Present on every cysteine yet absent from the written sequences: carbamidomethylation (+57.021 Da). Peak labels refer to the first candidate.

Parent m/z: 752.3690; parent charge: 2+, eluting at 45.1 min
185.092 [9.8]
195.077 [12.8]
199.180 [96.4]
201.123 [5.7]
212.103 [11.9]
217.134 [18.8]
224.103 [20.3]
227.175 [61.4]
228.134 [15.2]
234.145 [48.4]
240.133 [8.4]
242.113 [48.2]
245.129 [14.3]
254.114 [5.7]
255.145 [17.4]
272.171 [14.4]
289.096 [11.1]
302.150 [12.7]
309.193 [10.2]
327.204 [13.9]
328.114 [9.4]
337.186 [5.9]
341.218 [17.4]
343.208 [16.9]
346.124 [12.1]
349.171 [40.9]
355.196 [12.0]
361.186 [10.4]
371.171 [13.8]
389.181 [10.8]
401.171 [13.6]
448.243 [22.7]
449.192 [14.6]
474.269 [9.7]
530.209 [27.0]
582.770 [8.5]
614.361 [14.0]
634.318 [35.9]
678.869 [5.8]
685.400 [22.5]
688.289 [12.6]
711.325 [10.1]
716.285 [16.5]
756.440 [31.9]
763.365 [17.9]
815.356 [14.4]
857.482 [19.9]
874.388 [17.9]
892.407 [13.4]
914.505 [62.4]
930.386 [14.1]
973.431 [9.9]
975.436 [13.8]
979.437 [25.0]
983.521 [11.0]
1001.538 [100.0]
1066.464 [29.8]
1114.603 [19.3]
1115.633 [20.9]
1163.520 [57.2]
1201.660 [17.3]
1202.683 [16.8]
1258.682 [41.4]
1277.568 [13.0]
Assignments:
199.180	a2
227.175	b2
1163.520	y10
234.145	y2
349.171	y3
634.318	y5
1066.464	y9
530.209	internal PSSEE
979.437	y8
448.243	y4
763.365	y6
874.388	y7-H2O
341.218	b3
716.285	internal PSSEEW
892.407	y7
1277.568	y11
346.124	internal SEE
328.114	internal SEE-H2O
Top candidate: LLNPSSEEWVDSK
Match probability: 0.99
Next best: none
Modifications: none; Formula: C66H102N16O24; Calculated monoisotopic mass: 1502.7253 Da; Precursor mass error: -1.2 ppm; Bond coverage: 10 of 12; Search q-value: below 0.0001; Organism: Leishmania mexicana; Neutral mass: 1502.723 Da
Another precursor seems to contribute: FPGSLSGTAATAVAPR, 2+, precursor 751.90. Ions: b2 245.129, y2 272.171, b3 302.150, y3 343.208, b4 389.181, y6 614.361, y7 685.400, y8 756.440, y9 857.482, y10 914.505, y11 1001.538, y13 1201.660, y14 1258.682

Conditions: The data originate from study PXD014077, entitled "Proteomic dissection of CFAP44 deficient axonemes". In terms of species, the sample is from Leishmania mexicana MHOM/GT/2001/U1103. Experimental condition: strain: MHOM/GT/2001/U1103 Cas9 T7; material: flagellar skeletons (axonemes) of promastigotes; genotype: parental (Cas9 T7); extract: detergent- and salt-insoluble flagellar skeleton fraction. Proteins were cut into peptides with trypsin. Instrument: Q Exactive, HCD.